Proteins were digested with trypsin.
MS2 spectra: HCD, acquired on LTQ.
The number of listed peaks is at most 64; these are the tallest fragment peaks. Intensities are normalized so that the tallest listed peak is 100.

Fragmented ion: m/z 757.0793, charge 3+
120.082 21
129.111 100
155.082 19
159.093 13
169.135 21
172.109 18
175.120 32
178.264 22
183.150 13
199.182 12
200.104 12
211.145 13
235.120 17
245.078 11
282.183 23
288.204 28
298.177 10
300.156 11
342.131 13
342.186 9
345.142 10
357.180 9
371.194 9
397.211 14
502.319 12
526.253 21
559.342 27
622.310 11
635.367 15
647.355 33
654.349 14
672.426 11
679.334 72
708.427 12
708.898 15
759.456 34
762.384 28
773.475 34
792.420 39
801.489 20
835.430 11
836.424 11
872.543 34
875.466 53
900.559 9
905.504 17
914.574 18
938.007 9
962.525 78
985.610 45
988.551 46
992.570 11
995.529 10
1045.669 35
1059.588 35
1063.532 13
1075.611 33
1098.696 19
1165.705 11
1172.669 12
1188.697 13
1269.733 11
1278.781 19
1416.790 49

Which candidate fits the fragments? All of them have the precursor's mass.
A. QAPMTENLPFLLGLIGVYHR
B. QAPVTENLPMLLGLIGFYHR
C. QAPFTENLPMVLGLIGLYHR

QAPVTENLPMLLGLIGFYHR (B). Looking at matched b and y ions, we get 2 for A, 11 for B and 2 for C.

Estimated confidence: 0.99
Peak labels:
175.120 y1
622.310 y4
679.334 y5
792.420 y6
905.504 y7
962.525 y8
1075.611 y9
1188.697 y10
1416.790 y12
708.898 y12(2+)
200.104 b2
835.430 b8-18
836.424 b8-17
1063.532 b10-18
172.109 a2
298.177 PVT internal
342.186 LPM internal
345.142 TEN internal
357.180 ENL internal
654.349 PVTENL internal
120.082 Imm-F